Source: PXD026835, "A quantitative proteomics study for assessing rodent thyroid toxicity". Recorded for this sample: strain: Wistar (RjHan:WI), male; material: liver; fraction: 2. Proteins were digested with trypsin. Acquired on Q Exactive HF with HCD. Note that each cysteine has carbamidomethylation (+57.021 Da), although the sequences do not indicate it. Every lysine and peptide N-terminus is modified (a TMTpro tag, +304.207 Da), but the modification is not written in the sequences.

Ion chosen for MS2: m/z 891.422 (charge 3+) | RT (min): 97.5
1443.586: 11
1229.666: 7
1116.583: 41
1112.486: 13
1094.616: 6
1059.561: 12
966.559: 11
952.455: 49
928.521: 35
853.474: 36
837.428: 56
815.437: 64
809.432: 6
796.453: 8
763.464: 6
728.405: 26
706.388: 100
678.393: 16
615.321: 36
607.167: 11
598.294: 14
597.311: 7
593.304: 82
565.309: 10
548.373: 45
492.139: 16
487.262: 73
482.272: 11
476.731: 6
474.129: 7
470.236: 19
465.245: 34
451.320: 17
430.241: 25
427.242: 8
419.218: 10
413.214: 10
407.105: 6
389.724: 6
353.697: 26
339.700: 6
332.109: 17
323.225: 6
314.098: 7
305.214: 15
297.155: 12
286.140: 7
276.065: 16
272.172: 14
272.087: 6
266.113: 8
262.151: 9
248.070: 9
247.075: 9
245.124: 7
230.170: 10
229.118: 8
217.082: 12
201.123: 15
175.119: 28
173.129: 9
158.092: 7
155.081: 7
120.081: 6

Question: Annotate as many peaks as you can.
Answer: 175.119 [y1+] | 262.151 [y2+] | 430.241 [y4+] | 487.262 [y5+] | 615.321 [y6+] | 728.405 [y7+] | 815.437 [y8+] | 928.521 [y9+] | 1059.561 [y10+] | 1116.583 [y11+] | 1229.666 [y12+] | 465.245 [b1+] | 593.304 [b2+] | 706.388 [b3+] | 837.428 [b4+] | 952.455 [b5+] | 1112.486 [b6+] | 1443.586 [b9+] | 158.092 [y1-NH3+] | 245.124 [y2-NH3+] | 413.214 [y4-NH3+] | 470.236 [y5-NH3+] | 597.311 [y6-H2O+] | 598.294 [y6-NH3+] | 565.309 [a2+] | 678.393 [a3+] | 809.432 [a4+] | 155.081 [int GP] | 173.129 [int LS-CO] | 201.123 [int LS] | 217.082 [int SE] | 229.118 [int DL] | 247.075 [int MD] | 248.070 [int CS] | 276.065 [int DC] | 286.140 [int DLG] | 314.098 [int SED-H2O] | 332.109 [int SED] | 407.105 [int MDC] | 492.139 [int DCSE] | 305.214 [cleaved tag]

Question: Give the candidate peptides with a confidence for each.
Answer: CQLMDCSEDLGMLSIQGPASR
Confidence: 0.99

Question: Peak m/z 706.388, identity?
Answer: m/z 706.388 is identified as b3+, representing the first 3 residues (CQL), charge 1+.

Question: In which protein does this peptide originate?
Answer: Sarcosine dehydrogenase, mitochondrial (Sardh, Q64380), residues 672 to 692.

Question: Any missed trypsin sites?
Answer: Count: 0.